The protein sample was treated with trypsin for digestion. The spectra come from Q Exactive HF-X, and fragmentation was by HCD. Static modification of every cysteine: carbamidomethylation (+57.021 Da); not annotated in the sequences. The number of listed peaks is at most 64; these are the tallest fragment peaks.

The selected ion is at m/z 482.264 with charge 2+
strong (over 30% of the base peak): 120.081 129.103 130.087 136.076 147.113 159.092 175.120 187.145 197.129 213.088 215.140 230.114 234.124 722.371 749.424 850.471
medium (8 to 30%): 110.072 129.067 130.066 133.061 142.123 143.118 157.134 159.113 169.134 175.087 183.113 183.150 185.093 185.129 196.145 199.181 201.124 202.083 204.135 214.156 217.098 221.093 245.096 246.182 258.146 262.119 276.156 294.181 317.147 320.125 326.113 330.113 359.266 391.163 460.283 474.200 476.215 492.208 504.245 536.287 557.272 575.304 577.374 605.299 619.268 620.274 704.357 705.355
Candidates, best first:
- QIFDALEK: 99%
Molecular formula: C44H70N10O14 | Calculated monoisotopic mass: 962.5073 Da | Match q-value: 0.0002 | Precursor neutral mass: 962.513 Da | Residues whose order the peaks leave open: Q1-I2, A5-L6
Peak annotations:
* 120.081 = imm(F)
* 129.103 = y1-H2O+
* 130.087 = y1-NH3+
* 147.113 = y1+
* 214.156 = a2+
* 258.146 = y2-H2O+
* 276.156 = y2+
* 460.283 = y4+
* 504.245 = b4+
* 557.272 = b5-H2O+
* 575.304 = y5+
* 704.357 = y6-H2O+
* 705.355 = y6-NH3+
* 722.371 = y6+